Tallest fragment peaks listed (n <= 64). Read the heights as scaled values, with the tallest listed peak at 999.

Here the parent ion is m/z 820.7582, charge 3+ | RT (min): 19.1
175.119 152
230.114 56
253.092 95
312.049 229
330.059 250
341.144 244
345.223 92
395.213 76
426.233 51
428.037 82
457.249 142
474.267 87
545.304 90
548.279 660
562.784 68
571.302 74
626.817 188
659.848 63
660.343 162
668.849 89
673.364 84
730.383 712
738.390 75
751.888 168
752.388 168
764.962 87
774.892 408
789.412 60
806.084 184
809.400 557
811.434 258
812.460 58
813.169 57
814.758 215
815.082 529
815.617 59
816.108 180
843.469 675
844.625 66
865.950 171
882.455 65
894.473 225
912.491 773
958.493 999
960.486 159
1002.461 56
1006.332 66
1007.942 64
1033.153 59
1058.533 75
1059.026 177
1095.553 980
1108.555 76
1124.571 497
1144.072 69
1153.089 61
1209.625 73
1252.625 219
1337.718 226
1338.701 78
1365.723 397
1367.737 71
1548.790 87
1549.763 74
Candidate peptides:
  RHTTTTLTPDQIHDIGQAEVAR, 99%
Mods: none
Elemental formula: C103H170N34O36
Matched intensity: 79%
Cleavages seen: 14 of 21
From protein: Conserved hypothetical cytosolic protein (CCNA_01109, A0A0H3C8N6)
Location: 275-296
Protein's organism: Caulobacter vibrioides
Residues the ladder does not order: R1-T3, T4-L7, P9-D10, V20-A21
Annotation: 175.119 [y1], 345.223 [y3], 474.267 [y4], 545.304 [y5], 673.364 [y6], 730.383 [y7], 843.469 [y8], 958.493 [y9], 1095.553 [y10], 548.279 [y10++], 668.849 [y12++], 1548.790 [y14], 774.892 [y14++], 395.213 [b3], 811.434 [b7], 912.491 [b8], 1124.571 [b10], 562.784 [b10++], 1252.625 [b11], 626.817 [b11++], 1365.723 [b12], 751.888 [b13++], 809.400 [b14++], 865.950 [b15++], 1058.533 [b19++], 659.848 [y12-H2O++], 660.343 [y12-NH3++], 1144.072 [y21-NH3++], 1337.718 [a12], 814.758 [precursor-H2O+++], 815.082 [precursor-NH3+++], 253.092 [internal-HD], 341.144 [internal-PDQ], 752.388 [b13++ iso1], 1059.026 [b19++ iso1]

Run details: Taxonomy: Caulobacter vibrioides NA1000. Conditions of this sample: strain: NA1000; material: cells; genotype: wild type; time: exponential phase; medium: PYE; extract: SCX fraction, IMAC phosphopeptide enrichment. Peptides were generated by digestion with trypsin. Instrument and fragmentation method: Q Exactive, HCD.